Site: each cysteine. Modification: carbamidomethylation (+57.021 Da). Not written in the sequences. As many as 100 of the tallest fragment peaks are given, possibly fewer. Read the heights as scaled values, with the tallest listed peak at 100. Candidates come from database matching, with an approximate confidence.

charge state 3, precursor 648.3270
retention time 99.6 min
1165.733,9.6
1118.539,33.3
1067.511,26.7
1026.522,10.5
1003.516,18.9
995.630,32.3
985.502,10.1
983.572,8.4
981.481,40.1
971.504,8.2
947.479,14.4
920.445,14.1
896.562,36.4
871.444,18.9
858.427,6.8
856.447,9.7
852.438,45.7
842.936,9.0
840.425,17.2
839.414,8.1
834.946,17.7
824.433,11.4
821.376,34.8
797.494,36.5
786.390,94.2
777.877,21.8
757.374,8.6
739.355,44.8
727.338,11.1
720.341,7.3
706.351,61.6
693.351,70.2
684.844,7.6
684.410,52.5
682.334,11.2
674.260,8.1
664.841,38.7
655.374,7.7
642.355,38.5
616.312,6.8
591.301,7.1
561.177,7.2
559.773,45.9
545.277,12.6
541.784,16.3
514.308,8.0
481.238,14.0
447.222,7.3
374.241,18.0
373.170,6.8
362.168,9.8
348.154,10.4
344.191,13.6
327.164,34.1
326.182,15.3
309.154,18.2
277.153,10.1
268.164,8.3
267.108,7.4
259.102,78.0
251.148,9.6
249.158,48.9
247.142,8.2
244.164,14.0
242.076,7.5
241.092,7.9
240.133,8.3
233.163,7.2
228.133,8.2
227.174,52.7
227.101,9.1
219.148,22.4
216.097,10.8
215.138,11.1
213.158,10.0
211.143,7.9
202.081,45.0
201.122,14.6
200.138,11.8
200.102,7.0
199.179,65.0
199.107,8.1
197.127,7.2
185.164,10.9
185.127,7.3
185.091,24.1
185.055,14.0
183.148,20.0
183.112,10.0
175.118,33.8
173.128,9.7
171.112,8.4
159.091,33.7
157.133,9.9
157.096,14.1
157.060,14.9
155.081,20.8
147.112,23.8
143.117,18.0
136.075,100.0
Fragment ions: 175.12 y1, 545.28 y4, 682.33 y5, 739.36 y6, 852.44 y7, 981.48 y8, 1118.54 y9, 559.77 y9++, 616.31 y10++, 664.84 y11++, 693.35 y12++, 786.39 y13++, 842.94 y14++, 871.44 y15++, 202.08 b2, 259.10 b3, 684.84 y12-NH3++, 777.88 y13-NH3++, 185.06 b2-NH3, 241.09 b3-H2O, 242.08 b3-NH3, 268.16 internal GPI, 159.09 imm(W)
Match: SNGIWGPIHELGHNQQR, probability 99%
Mods: none; Monoisotopic mass: 1941.9558 Da; Explained intensity: 35%; Cleavages seen: 13 of 16
Likely co-fragmented peptide: YLDGEDSGIVVIGINRPK, charge 3, m/z 649.02; its peaks: 147.11 y1, 244.16 y2, 277.15 b2, 514.31 y4, 684.41 y6, 797.49 y7, 896.56 y8, 995.63 y9, 1165.73 y11

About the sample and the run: Sample: Sparus aurata. Sample details: material: skin mucus; treatment: hypoxia. Peptides were generated by digestion with trypsin. The instrument in this experiment was Q Exactive.